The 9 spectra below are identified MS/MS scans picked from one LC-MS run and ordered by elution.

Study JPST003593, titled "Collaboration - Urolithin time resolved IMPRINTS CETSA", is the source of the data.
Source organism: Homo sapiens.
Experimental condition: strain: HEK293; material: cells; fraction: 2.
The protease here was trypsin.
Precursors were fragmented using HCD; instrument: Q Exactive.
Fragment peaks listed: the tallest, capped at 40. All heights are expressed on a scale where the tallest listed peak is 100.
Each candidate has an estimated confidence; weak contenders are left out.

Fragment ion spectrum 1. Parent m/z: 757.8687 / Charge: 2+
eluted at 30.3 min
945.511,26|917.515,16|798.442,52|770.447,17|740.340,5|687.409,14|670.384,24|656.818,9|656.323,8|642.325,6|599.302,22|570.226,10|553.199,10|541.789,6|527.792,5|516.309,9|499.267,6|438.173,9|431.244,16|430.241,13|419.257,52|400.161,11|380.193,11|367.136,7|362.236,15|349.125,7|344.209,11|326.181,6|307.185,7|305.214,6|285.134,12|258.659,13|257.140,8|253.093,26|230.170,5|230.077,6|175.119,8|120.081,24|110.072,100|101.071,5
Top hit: [TMTpro]-GGPPGQFHDNAN
Estimated confidence: secure, 99%
Theoretical neutral mass: 1513.7234 Da | Intensity explained: 79% | Order taken from the database: P4-G5, A11-N12
Ion assignments:
mz,ion
101.071,imm Q
110.072,imm H
120.081,imm F
230.077,int DN
253.093,int HD
257.140,int FH-CO
285.134,int FH
305.214,cleaved tag
362.236,b1
367.136,int HDN
380.193,int PPGQ
400.161,int FHD
419.257,b2
438.173,int HDNA
516.309,b3
541.789,b8^2+
553.199,y5-NH3
570.226,y5
599.302,b9^2+
656.323,b10^2+
670.384,b5
770.447,a6
798.442,b6
917.515,a7
945.511,b7

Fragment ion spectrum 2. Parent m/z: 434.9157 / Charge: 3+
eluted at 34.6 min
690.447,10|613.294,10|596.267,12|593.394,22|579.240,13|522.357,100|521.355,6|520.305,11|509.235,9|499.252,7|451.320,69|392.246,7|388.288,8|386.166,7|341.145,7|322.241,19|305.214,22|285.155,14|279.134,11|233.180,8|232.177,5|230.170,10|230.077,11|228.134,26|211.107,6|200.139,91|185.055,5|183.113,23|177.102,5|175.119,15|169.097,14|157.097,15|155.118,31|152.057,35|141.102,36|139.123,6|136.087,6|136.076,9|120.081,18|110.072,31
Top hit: NIGVDNPAAK[TMTpro]
Estimated confidence: secure, 99%
Theoretical neutral mass: 1301.7264 Da | Intensity explained: 61% | Order taken from the database: N1-I2, V4-D5
Ion assignments:
mz,ion
141.102,int PA-CO
157.097,int GV
169.097,int PA
200.139,a2
211.107,b2-NH3
228.134,b2
230.077,int DN
285.155,b3
305.214,cleaved tag
386.166,int GVDN
451.320,y1
499.252,b5
522.357,y2
593.394,y3
596.267,b6-NH3
613.294,b6
690.447,y4

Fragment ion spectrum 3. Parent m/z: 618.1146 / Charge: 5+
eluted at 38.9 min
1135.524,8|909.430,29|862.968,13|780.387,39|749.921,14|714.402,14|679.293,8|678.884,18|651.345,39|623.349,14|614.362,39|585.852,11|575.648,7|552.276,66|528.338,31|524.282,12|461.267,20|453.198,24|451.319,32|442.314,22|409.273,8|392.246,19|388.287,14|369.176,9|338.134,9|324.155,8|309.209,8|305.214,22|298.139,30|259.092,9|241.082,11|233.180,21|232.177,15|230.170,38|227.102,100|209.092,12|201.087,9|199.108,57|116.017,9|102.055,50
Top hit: [TMTpro]-SC[Carbamidomethyl]VEEPEPEPEAAEGDGDK[TMTpro]K[TMTpro] with an M+1 precursor
Estimated confidence: secure, 99%
Theoretical neutral mass: 3084.5379 Da | Intensity explained: 85% | Order taken from the database: P6-E7, P8-E9, P10-E11, G17-D18
Ion assignments:
mz,ion
102.055,imm E
199.108,int EP-CO
201.087,int EA
209.092,int EP-H2O
227.102,int EP
241.082,int EE-H2O
259.092,int EE
298.139,int PEA
305.214,cleaved tag
324.155,int PEP
369.176,int PEAA
392.246,b1
442.314,y2^2+
451.319,y1
453.198,int EPEP
524.282,a2
528.338,y4^2+
552.276,b2
575.648,y11^3+
585.852,y5^2+
614.362,y6^2+
623.349,a3
651.345,b3
678.884,y7^2+
679.293,int PEPEPE
714.402,y8^2+
749.921,y9^2+
780.387,b4
862.968,y11^2+
909.430,b5
1135.524,b7

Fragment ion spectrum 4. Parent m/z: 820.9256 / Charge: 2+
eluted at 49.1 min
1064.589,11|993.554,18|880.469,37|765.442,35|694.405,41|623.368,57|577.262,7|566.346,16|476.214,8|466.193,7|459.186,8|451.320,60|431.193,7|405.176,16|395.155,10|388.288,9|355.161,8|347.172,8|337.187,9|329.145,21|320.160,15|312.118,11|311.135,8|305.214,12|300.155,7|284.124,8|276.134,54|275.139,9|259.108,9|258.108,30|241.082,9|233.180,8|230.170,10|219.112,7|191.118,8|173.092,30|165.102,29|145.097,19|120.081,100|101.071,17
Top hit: TAFQEALDAAGDK[TMTpro]
Estimated confidence: secure, 99%
Theoretical neutral mass: 1639.8378 Da | Intensity explained: 82% | Order taken from the database: T1-A2, Q4-E5
Ion assignments:
mz,ion
101.071,imm Q
120.081,imm F
145.097,a2
173.092,b2
191.118,int AF-CO
219.112,int AF
258.108,int QE
276.134,int FQ
300.155,int ALD
305.214,cleaved tag
311.135,int QEA-H2O
320.160,b3
329.145,int QEA
347.172,int AFQ
405.176,int FQE
431.193,b4-NH3
451.320,y1
476.214,int AFQE
566.346,y2
577.262,b5
623.368,y3
694.405,y4
765.442,y5
880.469,y6
993.554,y7
1064.589,y8

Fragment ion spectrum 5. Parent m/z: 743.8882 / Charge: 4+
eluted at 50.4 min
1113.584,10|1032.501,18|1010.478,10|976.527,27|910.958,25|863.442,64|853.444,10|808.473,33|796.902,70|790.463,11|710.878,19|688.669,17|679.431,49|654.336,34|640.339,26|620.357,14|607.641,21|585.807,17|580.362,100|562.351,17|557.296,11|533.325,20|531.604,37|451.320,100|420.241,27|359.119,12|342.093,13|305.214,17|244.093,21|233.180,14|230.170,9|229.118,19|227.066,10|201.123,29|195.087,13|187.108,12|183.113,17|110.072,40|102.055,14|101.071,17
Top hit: [TMTpro]-DLSQDIHGHLGDIDQDVEVEK[TMTpro] with an M+2 precursor
Estimated confidence: secure, 99%
Theoretical neutral mass: 2969.5227 Da | Intensity explained: 91% | Order taken from the database: Q4-D5, G11-D12, Q15-D16
Ion assignments:
mz,ion
101.071,imm Q
102.055,imm E
110.072,imm H
183.113,int LS-H2O
195.087,int HG
201.123,int LS
229.118,int DI
244.093,int QD
305.214,cleaved tag
359.119,int DQD
420.241,b1
451.320,y1
531.604,b12^3+
533.325,b2
557.296,b7^2+
562.351,y2-H2O
580.362,y2
585.807,b8^2+
607.641,b14^3+
620.357,b3
654.336,b9^2+
679.431,y3
688.669,b16^3+
710.878,b10^2+
790.463,y4-H2O
796.902,b12^2+
808.473,y4
853.444,b13^2+
863.442,b5
910.958,b14^2+
976.527,b6
1032.501,b16^2+
1113.584,b7

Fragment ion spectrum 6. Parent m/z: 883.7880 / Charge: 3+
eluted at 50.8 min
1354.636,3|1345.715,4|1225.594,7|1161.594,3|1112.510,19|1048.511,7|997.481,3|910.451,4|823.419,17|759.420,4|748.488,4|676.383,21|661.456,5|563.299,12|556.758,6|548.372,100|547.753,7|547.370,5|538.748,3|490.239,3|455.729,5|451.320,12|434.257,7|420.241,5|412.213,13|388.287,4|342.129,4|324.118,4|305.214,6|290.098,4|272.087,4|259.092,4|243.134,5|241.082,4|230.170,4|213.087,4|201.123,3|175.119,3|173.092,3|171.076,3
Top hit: [TMTpro]-EELM[Oxidation]SSDLEETAGSTSIPK[TMTpro] with an M+1 precursor
Estimated confidence: secure, 99%
Theoretical neutral mass: 2647.3395 Da | Intensity explained: 77% | Order taken from the database: E10-T15
Ion assignments:
mz,ion
173.092,int TA
201.123,int SI
241.082,int EE-H2O
243.134,int EL
259.092,int EE
272.087,int SSD-H2O
290.098,int SSD
305.214,cleaved tag
434.257,b1
451.320,y1
548.372,y2
563.299,b2
661.456,y3
676.383,b3
748.488,y4
759.420,b4-CH4SO
823.419,b4
910.451,b5
997.481,b6
1048.511,b7-CH4SO
1112.510,b7
1161.594,b8-CH4SO
1225.594,b8
1354.636,b9

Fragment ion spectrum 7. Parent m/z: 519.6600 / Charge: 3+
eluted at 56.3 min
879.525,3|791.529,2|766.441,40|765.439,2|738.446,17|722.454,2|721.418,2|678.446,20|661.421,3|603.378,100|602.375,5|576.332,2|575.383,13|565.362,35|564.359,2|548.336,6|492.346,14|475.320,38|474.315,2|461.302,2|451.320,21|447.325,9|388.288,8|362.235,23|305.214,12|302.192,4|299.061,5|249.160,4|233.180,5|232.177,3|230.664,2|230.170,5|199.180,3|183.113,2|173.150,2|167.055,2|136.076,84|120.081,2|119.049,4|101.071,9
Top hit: [TMTpro]-GLQYILNK[TMTpro]
Estimated confidence: secure, 99%
Theoretical neutral mass: 1555.9583 Da | Intensity explained: 84% | Order taken from the database: none
Ion assignments:
mz,ion
101.071,imm Q
136.076,imm Y
305.214,cleaved tag
362.235,b1
447.325,a2
451.320,y1
475.320,b2
548.336,y2-NH3
565.362,y2
575.383,a3
603.378,b3
661.421,y3-NH3
678.446,y3
738.446,a4
766.441,b4
791.529,y4
879.525,b5

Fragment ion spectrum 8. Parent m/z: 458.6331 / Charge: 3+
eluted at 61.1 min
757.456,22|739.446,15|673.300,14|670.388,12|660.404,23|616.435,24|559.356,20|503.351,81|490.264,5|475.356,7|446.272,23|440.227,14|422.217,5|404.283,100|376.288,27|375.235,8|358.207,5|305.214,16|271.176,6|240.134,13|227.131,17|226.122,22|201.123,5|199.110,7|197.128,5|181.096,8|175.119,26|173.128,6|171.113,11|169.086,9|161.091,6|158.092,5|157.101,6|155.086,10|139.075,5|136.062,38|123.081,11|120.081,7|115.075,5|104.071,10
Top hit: [TMTpro]-VVLPTLASLR with an M+1 precursor
Estimated confidence: secure, 99%
Theoretical neutral mass: 1371.8774 Da | Intensity explained: 67% | Order taken from the database: S8-L9
Ion assignments:
mz,ion
158.092,y1-NH3
171.113,int PT-CO
173.128,int SL-CO
175.119,y1
181.096,int PT-H2O
199.110,int PT
201.123,int SL
271.176,y2-NH3
305.214,cleaved tag
358.207,y3-NH3
375.235,y3
376.288,a1
404.283,b1
446.272,y4
475.356,a2
503.351,b2
559.356,y5
616.435,b3
660.404,y6
739.446,y7-H2O
757.456,y7

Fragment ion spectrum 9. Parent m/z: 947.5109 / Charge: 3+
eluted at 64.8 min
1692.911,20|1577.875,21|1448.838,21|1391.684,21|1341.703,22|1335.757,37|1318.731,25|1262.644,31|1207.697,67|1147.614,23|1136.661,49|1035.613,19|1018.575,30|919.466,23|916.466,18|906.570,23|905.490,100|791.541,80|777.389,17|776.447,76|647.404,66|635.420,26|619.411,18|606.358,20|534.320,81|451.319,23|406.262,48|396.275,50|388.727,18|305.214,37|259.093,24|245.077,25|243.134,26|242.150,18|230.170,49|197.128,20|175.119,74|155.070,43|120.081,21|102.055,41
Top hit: [TMTpro]-TQLEELEDELQATEDAK[TMTpro]LR with an M+1 precursor
Estimated confidence: secure, 99%
Theoretical neutral mass: 2838.5108 Da | Intensity explained: 79% | Order taken from the database: A16-L18
Ion assignments:
mz,ion
102.055,imm E
175.119,y1
242.150,int QL
243.134,int LE
245.077,int ED
259.093,int EE
305.214,cleaved tag
396.275,y4^2+
406.262,b1
534.320,b2
619.411,a3
647.404,b3
776.447,b4
791.541,y4
905.490,b5
906.570,y5
1018.575,b6
1035.613,y6
1136.661,y7
1147.614,b7
1207.697,y8
1262.644,b8
1318.731,y9-NH3
1335.757,y9
1391.684,b9
1448.838,y10
1577.875,y11
1692.911,y12